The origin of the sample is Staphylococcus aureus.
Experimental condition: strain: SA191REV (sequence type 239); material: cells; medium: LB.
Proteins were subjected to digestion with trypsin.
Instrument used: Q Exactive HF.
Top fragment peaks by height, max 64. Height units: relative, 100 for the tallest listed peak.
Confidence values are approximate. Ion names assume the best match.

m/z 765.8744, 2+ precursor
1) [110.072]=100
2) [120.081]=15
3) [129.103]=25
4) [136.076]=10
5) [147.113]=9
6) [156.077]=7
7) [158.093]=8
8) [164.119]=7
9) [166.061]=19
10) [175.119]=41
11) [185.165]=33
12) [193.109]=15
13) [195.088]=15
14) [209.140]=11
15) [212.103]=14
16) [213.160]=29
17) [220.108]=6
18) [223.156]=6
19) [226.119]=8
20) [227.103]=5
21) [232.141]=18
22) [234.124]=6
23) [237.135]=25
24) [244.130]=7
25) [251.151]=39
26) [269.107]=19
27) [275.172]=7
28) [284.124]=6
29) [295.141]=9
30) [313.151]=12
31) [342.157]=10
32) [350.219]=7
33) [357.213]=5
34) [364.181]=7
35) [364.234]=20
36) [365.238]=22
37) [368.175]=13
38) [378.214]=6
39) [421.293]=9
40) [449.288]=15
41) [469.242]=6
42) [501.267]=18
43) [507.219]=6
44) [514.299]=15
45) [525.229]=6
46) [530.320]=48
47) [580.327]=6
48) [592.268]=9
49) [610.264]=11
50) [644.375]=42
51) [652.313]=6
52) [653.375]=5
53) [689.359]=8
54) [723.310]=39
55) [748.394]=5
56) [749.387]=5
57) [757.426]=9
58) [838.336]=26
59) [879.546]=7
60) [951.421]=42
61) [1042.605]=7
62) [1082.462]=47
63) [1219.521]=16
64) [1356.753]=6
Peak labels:
110.072	imm(H)
158.093	y1-NH3+
175.119	y1+
185.165	a2+
209.140	internal-VH-CO
213.160	b2+
232.141	y2+
237.135	internal-VH
269.107	internal-HM
350.219	internal-IVH
368.175	internal-VHM
421.293	a4+
449.288	b4+
580.327	b5+
592.268	y6+
610.264	y11++
723.310	y7+
838.336	y8+
951.421	y9+
1082.462	y10+
1219.521	y11+
Candidate peptides:
  VIVHMIDMSGSEGR (prob. 99%)
Modifications: none | Molecular formula: C63H107N19O21S2 | Calculated mass: 1529.7330 Da | Bonds covered: 9 of 13 | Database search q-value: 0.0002 | Taxon: Staphylococcus aureus | Observed mass: 1529.734 Da | Order not shown by the fragments: V1-I2, S9-E12